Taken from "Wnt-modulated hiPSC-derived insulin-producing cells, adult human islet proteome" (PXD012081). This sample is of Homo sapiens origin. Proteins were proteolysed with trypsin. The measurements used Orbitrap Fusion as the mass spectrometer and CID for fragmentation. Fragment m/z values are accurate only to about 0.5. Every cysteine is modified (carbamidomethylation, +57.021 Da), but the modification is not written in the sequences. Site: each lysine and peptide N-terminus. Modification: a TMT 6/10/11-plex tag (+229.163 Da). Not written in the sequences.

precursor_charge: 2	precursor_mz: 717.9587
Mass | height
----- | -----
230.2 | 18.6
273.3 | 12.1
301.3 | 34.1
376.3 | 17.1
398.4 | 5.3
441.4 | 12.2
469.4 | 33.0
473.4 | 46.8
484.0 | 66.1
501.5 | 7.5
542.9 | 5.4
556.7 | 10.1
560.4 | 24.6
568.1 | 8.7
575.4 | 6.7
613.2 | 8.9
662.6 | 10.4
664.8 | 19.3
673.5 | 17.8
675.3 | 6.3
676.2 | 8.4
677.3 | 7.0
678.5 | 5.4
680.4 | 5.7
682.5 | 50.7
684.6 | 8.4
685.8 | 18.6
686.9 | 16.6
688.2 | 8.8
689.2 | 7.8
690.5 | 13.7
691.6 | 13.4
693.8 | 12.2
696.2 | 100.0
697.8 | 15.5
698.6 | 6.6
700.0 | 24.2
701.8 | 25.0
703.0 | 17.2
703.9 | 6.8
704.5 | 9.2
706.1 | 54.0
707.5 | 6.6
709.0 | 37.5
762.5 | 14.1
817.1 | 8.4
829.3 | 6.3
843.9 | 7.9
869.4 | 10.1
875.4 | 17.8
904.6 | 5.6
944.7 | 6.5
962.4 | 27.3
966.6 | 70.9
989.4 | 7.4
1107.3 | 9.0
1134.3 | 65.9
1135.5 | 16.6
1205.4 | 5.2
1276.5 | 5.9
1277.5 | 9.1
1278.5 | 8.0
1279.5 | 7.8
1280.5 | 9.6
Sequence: APAPPVLSPK (99%)
Formula: C62[13C]8H117N13[15N]2O16
Monoisotopic mass: 1433.9012 Da
Explained intensity: 35%
Backbone bonds with an ion: 7 of 9
Protein: EH domain-binding protein 1 (EHBP1, Q8NDI1)
Residues: 401-410
Neutral mass: 1433.903 Da
Fragment matches: a(1)+ 273.3; b(1)+ 301.3; y(1)+ 376.3; b(2)+ 398.4; a(3)+ 441.4; b(3)+ 469.4; y(2)+ 473.4; y(7)++ 484.0; y(3)+ 560.4; y(9)++ 568.1; y(4)+ 673.5; precursor-H2O++ 709.0; b(6)+ 762.5; b(8)-H2O+ 944.7; y(7)+ 966.6